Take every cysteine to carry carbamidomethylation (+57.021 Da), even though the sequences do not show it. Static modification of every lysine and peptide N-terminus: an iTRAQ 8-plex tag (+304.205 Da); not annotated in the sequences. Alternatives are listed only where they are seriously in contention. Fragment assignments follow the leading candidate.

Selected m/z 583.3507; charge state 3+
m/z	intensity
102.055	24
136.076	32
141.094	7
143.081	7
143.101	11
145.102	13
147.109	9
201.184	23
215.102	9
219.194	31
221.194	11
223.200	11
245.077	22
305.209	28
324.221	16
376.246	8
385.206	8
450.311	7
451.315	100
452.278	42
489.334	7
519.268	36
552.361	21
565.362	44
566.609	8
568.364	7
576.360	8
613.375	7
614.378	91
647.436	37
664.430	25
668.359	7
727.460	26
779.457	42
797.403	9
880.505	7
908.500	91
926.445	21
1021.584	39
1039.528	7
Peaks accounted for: 451.32: y1 +K, 614.38: y2 +Y, 727.46: y3 +L, 452.28: b1 +F, 565.36: b2 +I, 664.43: b3 +V, 779.46: b4 +D, 908.50: b5 +E, 1021.58: b6 +L, 880.51: a5, 215.10: internal VD, 245.08: internal DE, 102.06: imm E, 136.08: imm Y, 305.21: whole tag
Peptide call: FIVDELLYK (confidence 99%)
Elemental formula: C70[13C]14H134N16[15N]2O21
Measured neutral mass: 1747.030 Da
Order not shown by the fragments: none

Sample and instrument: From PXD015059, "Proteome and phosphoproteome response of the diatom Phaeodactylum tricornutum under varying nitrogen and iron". Origin (species): Phaeodactylum tricornutum. The protease here was trypsin. The data come from LTQ Orbitrap Velos.